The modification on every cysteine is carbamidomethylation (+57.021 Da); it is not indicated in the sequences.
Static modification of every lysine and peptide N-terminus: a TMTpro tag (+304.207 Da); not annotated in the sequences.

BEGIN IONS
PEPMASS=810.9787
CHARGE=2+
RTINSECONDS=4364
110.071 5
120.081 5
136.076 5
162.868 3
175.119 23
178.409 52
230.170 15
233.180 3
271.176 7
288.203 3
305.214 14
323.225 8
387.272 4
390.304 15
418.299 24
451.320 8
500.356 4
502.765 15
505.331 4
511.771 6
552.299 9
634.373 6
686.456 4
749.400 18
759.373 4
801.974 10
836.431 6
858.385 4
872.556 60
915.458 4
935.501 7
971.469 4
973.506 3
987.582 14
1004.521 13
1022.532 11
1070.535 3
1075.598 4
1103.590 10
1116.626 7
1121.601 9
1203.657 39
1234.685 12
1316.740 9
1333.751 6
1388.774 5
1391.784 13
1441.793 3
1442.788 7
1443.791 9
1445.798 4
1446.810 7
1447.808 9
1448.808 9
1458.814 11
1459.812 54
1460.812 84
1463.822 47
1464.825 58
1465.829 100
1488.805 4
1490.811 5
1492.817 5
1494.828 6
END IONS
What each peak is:
175.119,y1
288.203,y2
387.272,y3
500.356,y4
686.456,y6
872.556,y8
987.582,y9
1116.626,y10
1203.657,y11
418.299,b1
505.331,b2
634.373,b3
749.400,b4
836.431,b5
935.501,b6
1022.532,b7
1121.601,b8
1234.685,b9
1333.751,b10
271.176,y2-NH3
1004.521,b7-H2O
1103.590,b8-H2O
390.304,a1
801.974,precursor-H2O^2
305.214,intact tag
Suggested sequence: LSEDSVSVLVLR [99%]
PTMs: only the fixed ones
Chemical formula: C65[13C]7H126N16[15N]2O23
Theoretical neutral mass: 1619.9419 Da
Explained intensity: 35%
Observed mass: 1619.943 Da

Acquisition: The sample is from Homo sapiens. Recorded for this sample: strain: HCT116; material: cell lysate; extract: soluble fraction after 48-58 °C heat gradient; multiplexed treatments: water control, O-acetyl-ADP-ribose, ADP-ribose, nicotinamide, NAD, AMP (1 mM each). The protein sample was treated with trypsin for digestion. The spectra come from Orbitrap Fusion Lumos, and fragmentation was by HCD.